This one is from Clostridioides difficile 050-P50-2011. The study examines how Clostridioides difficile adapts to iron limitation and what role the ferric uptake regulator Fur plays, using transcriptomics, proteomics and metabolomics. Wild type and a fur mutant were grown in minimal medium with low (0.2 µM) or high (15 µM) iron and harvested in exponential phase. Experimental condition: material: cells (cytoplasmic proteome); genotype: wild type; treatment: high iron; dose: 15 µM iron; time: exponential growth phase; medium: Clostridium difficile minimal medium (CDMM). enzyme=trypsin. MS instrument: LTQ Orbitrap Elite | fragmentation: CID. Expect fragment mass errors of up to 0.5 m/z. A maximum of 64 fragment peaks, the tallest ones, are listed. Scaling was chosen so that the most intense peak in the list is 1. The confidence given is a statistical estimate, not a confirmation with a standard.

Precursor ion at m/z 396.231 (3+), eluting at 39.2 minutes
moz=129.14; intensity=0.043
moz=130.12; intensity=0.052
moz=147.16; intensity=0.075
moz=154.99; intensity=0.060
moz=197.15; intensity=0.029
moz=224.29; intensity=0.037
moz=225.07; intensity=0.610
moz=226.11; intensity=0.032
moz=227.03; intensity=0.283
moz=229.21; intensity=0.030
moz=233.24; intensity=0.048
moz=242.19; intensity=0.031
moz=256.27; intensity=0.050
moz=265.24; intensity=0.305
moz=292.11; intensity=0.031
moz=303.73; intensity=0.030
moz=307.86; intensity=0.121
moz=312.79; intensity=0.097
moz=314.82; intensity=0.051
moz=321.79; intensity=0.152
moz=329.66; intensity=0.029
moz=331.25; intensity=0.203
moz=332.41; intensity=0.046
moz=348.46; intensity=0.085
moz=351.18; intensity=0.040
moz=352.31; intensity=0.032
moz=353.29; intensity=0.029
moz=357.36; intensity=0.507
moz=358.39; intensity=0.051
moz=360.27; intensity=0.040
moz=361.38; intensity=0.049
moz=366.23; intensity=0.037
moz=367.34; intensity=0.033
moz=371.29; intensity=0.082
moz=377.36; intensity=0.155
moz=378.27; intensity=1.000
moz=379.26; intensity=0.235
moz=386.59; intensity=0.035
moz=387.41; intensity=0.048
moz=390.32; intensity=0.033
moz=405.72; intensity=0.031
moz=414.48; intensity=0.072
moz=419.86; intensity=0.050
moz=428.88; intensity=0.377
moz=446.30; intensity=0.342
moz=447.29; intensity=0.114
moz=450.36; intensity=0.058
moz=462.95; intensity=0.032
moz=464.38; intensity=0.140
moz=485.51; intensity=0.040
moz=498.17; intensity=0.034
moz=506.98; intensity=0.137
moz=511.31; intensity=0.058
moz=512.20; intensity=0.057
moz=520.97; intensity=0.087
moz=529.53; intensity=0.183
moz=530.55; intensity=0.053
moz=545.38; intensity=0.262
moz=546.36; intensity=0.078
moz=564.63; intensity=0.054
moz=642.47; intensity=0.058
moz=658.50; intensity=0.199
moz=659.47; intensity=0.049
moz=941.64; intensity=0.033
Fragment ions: y1 +K at 147.16, y3 +AL at 331.25, y4 +D at 446.30, y5 +V at 545.38, y6 +L at 658.50, y6^2+ at 329.66, y7^2+ +D at 387.41, b4^2+ at 265.24, b5 +L at 642.47, b5^2+ at 321.79, b6^2+ +V at 371.29, b7^2+ +D at 428.88, b8^2+ +A at 464.38, b9^2+ +L at 520.97, y1-NH3 at 130.12, y7-H2O^2+ at 378.27, y9-H2O^2+ at 506.98, b4-H2O at 511.31, b5-H2O^2+ at 312.79, y4 M+1 at 447.29, y5 M+1 at 546.36, y6 M+1 at 659.47
Putative IDs:
* RKEDLVDALK [99%]
Modifications: none; Chemical formula: C51H91N15O17; Monoisotopic mass: 1185.6717 Da; Intensity explained: 52%; Bond coverage: 7 of 9; Neutral mass: 1185.671 Da; Stretches of unproven order: R1-E3